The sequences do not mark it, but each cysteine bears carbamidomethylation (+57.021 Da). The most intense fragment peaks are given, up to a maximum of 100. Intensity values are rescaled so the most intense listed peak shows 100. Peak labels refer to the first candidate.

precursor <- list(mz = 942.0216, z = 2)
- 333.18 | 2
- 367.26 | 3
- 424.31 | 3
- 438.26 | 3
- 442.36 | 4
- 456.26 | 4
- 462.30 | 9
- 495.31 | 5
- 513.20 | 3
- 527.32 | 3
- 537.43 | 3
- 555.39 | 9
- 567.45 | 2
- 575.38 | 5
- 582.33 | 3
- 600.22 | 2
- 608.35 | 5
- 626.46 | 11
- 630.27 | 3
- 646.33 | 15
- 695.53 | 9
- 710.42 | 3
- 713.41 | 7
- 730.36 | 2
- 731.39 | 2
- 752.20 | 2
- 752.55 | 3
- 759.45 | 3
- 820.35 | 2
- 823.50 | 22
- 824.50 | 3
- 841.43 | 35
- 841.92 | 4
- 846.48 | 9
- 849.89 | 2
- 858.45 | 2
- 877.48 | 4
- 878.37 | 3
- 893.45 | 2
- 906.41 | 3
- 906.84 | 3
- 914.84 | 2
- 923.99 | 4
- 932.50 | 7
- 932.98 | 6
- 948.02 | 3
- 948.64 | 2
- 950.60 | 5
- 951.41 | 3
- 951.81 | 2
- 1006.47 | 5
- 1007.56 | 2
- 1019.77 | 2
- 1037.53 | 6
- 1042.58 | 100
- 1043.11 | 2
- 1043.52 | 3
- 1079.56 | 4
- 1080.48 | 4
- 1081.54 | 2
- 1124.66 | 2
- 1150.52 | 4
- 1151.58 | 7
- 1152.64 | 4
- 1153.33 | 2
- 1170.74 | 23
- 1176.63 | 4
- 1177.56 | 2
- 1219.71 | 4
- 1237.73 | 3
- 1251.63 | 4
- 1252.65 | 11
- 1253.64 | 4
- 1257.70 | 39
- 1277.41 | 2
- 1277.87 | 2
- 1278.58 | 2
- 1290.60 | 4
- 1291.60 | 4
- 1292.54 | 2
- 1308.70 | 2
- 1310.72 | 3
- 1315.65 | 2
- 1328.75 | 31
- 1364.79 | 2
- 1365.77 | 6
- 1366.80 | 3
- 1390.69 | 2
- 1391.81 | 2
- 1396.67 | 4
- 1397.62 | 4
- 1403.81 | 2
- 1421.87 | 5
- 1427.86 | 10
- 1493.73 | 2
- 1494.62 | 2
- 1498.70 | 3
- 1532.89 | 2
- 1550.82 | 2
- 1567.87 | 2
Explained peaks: 333.18: y3 +ADK, 462.30: y4 +E, 575.38: y5 +I, 646.33: y6 +A, 759.45: y7 +I, 846.48: y8 +S, 1042.58: y10 +PV, 1170.74: y11 +Q, 1257.70: y12 +S, 1328.75: y13 +A, 1427.86: y14 +V, 456.26: b5, 555.39: b6 +V, 626.46: b7 +A, 713.41: b8 +S, 841.43: b9 +Q, 1124.66: b12 +PVS, 1237.73: b13 +I, 1308.70: b14 +A, 1421.87: b15 +I, 1550.82: b16 +E, 1310.72: y13-H2O, 1567.87: y16-H2O, 367.26: b4-H2O, 438.26: b5-H2O, 537.43: b6-H2O, 608.35: b7-H2O, 695.53: b8-H2O, 823.50: b9-H2O, 1219.71: b13-H2O, 1403.81: b15-H2O, 1532.89: b16-H2O, 527.32: a6
ID: ALLSAVASQPVSIAIEADK
Conf.: very high, 99%
Close rivals: none
Calculated mass: 1882.0411 Da
Mass error: -6.6 ppm
Matched intensity: 64%
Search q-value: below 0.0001
Measured neutral mass: 1882.029 Da
Order not fixed by the main ion series: A1-A5, P10-V11, A17-K19

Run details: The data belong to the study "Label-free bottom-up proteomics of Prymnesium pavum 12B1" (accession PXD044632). The biological material was derived from Prymnesium parvum. The sample: strain: 12B1; material: lyophilized cell pellet; extract: tryptic peptides (urea/SDS lysate). The digesting enzyme was trypsin. Fragment spectra were generated by CID and measured on Orbitrap Fusion. The fragment scans are low resolution (about ±0.5 m/z).